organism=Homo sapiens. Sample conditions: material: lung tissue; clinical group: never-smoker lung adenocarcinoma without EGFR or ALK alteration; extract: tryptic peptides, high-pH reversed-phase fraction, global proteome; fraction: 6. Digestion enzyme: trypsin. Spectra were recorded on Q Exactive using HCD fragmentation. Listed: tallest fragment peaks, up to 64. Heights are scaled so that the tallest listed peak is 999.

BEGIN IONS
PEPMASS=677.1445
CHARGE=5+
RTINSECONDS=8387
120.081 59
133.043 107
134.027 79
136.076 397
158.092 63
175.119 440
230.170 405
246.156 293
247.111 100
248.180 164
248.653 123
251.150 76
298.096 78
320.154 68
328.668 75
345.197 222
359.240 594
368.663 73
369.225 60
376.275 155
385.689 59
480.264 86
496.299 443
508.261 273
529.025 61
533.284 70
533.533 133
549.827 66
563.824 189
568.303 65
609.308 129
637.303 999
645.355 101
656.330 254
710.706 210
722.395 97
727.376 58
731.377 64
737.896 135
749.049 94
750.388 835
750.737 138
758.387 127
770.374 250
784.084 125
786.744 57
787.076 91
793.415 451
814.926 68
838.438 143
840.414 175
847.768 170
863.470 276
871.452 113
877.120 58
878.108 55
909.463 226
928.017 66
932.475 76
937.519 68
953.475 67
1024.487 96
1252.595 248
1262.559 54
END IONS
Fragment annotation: 133.04 [imm. C(cam)], 136.08 [imm. Y], 158.09 [y1-NH3], 175.12 [y1], 230.17 [whole tag], 246.16 [y2], 248.65 [y4^2+], 251.15 [HL internal], 298.10 [C[Carbamidomethyl]H internal], 320.15 [y5-NH3^2+], 328.67 [y5^2+], 345.20 [b1], 359.24 [y3], 385.69 [y6^2+], 480.26 [a2], 496.30 [y4], 508.26 [b2], 609.31 [a3], 637.30 [b3], 656.33 [y5], 710.71 [y16^3+], 722.40 [a4], 749.05 [y17^3+], 750.39 [b4], 770.37 [y6], 786.74 [y18^3+], 787.08 [y18^3+ 13C], 863.47 [b5], 1262.56 [y10]
Suggested sequence: [TMT6plex]-DYELLC[Carbamidomethyl]LDGTRK[TMT6plex]PVEEYANC[Carbamidomethyl]HLAR picked at isotope +1
Confidence: very low, 30%
Next best: [TMT6plex]-DYELLC[Carbamidomethyl]LDGTR[Deamidated]K[TMT6plex]PVEEYANC[Carbamidomethyl]HLAR (very low, 25%); another sequence or form (low, 45%)
A deamidated peptide is hard to tell from a heavier isotope of the unmodified one.
Precursor neutral mass: 3380.686 Da (M+1 peak)